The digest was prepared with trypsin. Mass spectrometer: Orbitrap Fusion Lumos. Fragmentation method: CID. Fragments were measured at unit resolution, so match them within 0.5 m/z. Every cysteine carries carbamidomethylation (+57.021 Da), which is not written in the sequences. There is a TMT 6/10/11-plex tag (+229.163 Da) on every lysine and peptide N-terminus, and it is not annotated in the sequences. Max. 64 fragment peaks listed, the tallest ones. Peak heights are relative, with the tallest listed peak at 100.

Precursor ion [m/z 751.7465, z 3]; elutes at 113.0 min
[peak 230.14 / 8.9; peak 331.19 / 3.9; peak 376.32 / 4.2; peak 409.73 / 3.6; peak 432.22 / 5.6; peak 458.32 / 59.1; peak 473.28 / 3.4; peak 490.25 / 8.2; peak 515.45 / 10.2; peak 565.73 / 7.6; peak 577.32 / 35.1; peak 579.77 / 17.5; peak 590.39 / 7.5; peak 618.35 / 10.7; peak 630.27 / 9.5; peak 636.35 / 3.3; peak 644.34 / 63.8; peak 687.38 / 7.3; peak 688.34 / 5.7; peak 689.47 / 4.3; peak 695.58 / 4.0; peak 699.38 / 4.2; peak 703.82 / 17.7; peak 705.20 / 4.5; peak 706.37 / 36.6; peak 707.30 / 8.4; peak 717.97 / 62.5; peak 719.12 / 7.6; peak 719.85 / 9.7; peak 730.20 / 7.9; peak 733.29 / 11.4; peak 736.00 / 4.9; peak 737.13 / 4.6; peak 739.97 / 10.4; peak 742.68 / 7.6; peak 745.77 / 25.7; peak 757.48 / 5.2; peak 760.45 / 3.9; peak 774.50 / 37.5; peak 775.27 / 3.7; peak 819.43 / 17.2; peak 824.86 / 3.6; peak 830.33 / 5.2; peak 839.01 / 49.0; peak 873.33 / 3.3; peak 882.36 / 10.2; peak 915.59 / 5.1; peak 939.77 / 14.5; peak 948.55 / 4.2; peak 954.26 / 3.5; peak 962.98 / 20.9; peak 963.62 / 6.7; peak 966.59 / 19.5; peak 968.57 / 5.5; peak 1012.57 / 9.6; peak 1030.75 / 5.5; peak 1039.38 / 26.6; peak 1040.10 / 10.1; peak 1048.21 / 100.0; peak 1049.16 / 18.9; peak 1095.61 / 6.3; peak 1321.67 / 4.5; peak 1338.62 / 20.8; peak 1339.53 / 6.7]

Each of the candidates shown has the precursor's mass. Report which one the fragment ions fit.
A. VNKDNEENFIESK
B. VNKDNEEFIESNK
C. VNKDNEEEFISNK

B: VNKDNEEFIESNK. Matched b and y ion counts: 13 for A, 19 for B and 15 for C.

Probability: 99%
Peak labels: 644.34 is b7^2+; 717.97 is b8^2+; 458.32 is b4^2+; 839.01 is b10^2+; 774.50 is b9^2+; 706.37 is y4; 577.32 is y3; 745.77 is p-H2O^3+; 962.98 is y12^2+; 1338.62 is y9; 966.59 is y6; 579.77 is b6^2+; 819.43 is y5; 939.77 is b12^2+; 515.45 is b5^2+; 882.36 is b11^2+; 1012.57 is b5-NH3; 707.30 is y4 iso1; 490.25 is y2; 1339.53 is y9 iso1; 1095.61 is y7; 915.59 is b4; 1321.67 is y9-NH3; 948.55 is y6-H2O; 376.32 is y1; 473.28 is y2-NH3